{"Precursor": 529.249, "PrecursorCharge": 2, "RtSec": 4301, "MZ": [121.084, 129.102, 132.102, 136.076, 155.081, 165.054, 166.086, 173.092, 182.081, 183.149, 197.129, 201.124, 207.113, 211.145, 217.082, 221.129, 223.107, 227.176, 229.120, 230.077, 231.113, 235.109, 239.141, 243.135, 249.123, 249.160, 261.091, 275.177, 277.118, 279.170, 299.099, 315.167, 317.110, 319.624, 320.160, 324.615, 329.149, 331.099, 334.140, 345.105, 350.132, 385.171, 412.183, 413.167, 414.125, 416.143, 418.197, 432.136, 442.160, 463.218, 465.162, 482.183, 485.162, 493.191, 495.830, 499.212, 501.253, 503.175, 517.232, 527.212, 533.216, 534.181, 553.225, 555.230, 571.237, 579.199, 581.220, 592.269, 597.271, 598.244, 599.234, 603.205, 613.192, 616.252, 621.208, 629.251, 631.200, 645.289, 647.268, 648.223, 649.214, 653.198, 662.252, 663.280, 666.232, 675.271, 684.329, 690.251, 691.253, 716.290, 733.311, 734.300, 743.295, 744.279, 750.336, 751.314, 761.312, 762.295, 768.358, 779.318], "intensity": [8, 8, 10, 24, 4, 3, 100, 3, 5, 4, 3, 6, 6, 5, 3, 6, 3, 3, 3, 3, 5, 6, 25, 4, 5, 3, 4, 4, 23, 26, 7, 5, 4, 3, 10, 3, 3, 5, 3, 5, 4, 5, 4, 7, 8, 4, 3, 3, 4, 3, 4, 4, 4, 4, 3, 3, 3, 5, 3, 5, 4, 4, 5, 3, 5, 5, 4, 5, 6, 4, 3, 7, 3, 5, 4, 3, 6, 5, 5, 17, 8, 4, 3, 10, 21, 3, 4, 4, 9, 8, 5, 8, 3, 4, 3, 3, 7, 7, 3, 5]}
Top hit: YADDNSLLF
Certainty: 99%
Alternative assignments: none found
Calculated mass: 1056.4764 Da
Share of listed intensity explained: 40%
Bonds covered: 7 of 8
Precursor neutral mass: 1056.483 Da
Residues whose order the peaks leave open: Y1-A2
Peak annotations: 136.076 Imm-Y, 166.086 y1, 207.113 a2, 235.109 b2, 279.170 y2, 299.099 int(DNS-H2O), 315.167 int(NSL), 317.110 int(DNS), 345.105 int(DDN), 350.132 b3, 416.143 int(ADDN), 432.136 int(DDNS), 465.162 b4, 579.199 b5, 648.223 b6-H2O, 649.214 b6-NH3, 666.232 b6, 761.312 b7-H2O, 762.295 b7-NH3, 779.318 b7

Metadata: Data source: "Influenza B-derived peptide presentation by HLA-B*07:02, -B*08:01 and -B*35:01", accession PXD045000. The sample derives from Homo sapiens. The sample: strain: C1R.B*35:01; material: B-lymphoblastoid cells; genotype: transfected with HLA-B*35:01; treatment: uninfected; extract: HLA class I peptides immunopurified with W6/32 antibody; fraction: pool 7. Keep in mind that nobody digested this sample with a protease before measuring it. For these measurements the instrument was Q Exactive.